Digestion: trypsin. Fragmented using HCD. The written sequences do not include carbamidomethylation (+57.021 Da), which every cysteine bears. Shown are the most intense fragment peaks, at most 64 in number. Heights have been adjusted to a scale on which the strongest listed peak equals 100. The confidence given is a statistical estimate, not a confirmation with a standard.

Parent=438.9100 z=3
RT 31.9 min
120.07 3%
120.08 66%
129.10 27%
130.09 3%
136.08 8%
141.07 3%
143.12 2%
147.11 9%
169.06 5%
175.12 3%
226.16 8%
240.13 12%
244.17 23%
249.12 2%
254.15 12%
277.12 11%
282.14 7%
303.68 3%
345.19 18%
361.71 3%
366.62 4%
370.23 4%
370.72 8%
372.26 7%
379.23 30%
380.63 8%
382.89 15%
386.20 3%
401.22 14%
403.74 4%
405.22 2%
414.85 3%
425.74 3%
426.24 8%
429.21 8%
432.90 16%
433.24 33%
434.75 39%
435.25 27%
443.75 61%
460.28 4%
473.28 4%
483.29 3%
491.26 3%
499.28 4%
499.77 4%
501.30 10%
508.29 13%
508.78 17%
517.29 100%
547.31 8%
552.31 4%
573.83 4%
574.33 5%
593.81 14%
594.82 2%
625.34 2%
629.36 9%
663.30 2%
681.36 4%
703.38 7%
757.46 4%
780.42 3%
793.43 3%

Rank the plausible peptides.
- [-17.0265]-QGLFEKQEKPK (90%)

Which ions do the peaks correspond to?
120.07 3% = none
120.08 66% = immonium F
129.10 27% = y1-H2O
130.09 3% = y1-NH3
136.08 8% = none
141.07 3% = a2
143.12 2% = none
147.11 9% = y1
169.06 5% = b2
175.12 3% = none
226.16 8% = y2-H2O
240.13 12% = none
244.17 23% = y2
249.12 2% = int(FE-CO)
254.15 12% = a3
277.12 11% = int(FE)
282.14 7% = b3
303.68 3% = none
345.19 18% = y8+++
361.71 3% = none
366.62 4% = none
370.23 4% = y6-H2O++
370.72 8% = y6-NH3++
372.26 7% = y3
379.23 30% = y6++
380.63 8% = none
382.89 15% = y9+++
386.20 3% = int(EKQ)
401.22 14% = a4
403.74 4% = none
405.22 2% = int(FEK)
414.85 3% = none
425.74 3% = none
426.24 8% = none
429.21 8% = b4
432.90 16% = parent-H2O+++
433.24 33% = parent-NH3+++
434.75 39% = y7-H2O++
435.25 27% = none
443.75 61% = y7++
460.28 4% = none
473.28 4% = none
483.29 3% = y4-H2O
491.26 3% = none
499.28 4% = none
499.77 4% = none
501.30 10% = y4
508.29 13% = y8-H2O++
508.78 17% = y8-NH3++
517.29 100% = y8++
547.31 8% = none
552.31 4% = none
573.83 4% = y9++
574.33 5% = y9++ M+1
593.81 14% = none
594.82 2% = none
625.34 2% = none
629.36 9% = y5
663.30 2% = none
681.36 4% = none
703.38 7% = none
757.46 4% = y6
780.42 3% = none
793.43 3% = none